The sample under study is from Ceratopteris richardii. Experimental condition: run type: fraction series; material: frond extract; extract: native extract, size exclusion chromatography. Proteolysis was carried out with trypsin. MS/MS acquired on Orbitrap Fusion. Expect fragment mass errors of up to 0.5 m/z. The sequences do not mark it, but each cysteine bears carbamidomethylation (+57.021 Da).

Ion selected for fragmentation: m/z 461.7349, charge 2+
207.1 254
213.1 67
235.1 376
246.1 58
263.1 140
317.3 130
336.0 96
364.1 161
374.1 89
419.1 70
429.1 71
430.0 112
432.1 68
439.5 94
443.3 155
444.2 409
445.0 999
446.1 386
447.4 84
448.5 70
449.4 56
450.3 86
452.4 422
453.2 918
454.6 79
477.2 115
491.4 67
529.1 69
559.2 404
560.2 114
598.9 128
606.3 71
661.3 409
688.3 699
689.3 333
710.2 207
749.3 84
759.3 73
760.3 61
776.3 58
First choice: YAELEAAR (near certain)
Modifications: none; Formula: C40H63N11O14; Precursor mass error: -0.4 ppm; Intensity explained: 39%; Bonds covered: 6 of 7; From protein: C2 domain-containing protein (KP509_11G063500, A0A8T2TQ25); Neutral mass: 921.455 Da; Order taken from the database: A7-R8
Peak labels: 688.3 -> y_6, 452.4 -> prec-H2O(2+), 559.2 -> y_5, 235.1 -> b_2, 689.3 -> y_6 iso1, 207.1 -> a_2, 364.1 -> b_3, 317.3 -> y_3, 477.2 -> b_4, 560.2 -> y_5 iso1, 759.3 -> y_7, 606.3 -> b_5, 429.1 -> y_4-NH3, 246.1 -> y_2